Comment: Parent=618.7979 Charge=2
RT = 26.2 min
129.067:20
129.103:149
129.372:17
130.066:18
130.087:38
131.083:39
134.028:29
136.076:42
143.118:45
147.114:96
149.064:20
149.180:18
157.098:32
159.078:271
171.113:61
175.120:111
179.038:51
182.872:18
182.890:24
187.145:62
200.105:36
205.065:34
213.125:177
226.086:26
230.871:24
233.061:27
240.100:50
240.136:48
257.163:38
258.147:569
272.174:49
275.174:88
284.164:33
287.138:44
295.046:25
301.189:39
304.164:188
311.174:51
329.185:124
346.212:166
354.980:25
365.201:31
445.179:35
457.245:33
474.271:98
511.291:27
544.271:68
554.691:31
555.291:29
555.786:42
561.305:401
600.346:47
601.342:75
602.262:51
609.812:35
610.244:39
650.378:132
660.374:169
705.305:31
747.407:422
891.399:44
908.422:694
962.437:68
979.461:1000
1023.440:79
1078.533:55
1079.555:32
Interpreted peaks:
m/z 147.114: y1
m/z 275.174: y2
m/z 346.212: y3
m/z 474.271: y4
m/z 561.305: y5
m/z 660.374: y6
m/z 747.407: y7
m/z 908.422: y8
m/z 979.461: y9
m/z 1078.533: y10
m/z 159.078: b2
m/z 258.147: b3
m/z 329.185: b4
m/z 891.399: b9
m/z 962.437: b10
m/z 129.103: y1-H2O
m/z 130.087: y1-NH3
m/z 257.163: y2-H2O
m/z 457.245: y4-NH3
m/z 365.201: y7-H2O(2+)
m/z 240.136: b3-H2O
m/z 311.174: b4-H2O
m/z 131.083: a2
m/z 301.189: a4
m/z 143.118: internal VA-CO
m/z 157.098: internal GV
m/z 171.113: internal VA
m/z 200.105: internal QA
m/z 205.065: internal AC[+58.0055]-CO
m/z 233.061: internal AC[+58.0055]
m/z 287.138: internal SQA
Match: TGVAC[+58.0055]SVSQAQK - secure
Modifications: carboxymethylation on C5
Elemental formula: C49H85N15O20S
Calculated mass: 1235.5816 Da
Error: -0.3 ppm
Backbone bonds with an ion: 10 of 11
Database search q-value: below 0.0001
Order taken from the database: T1-G2

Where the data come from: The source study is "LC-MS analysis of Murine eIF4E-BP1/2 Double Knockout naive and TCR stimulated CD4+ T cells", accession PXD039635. The material is from Mus musculus. Digest: trypsin. MS/MS acquired on Orbitrap Fusion.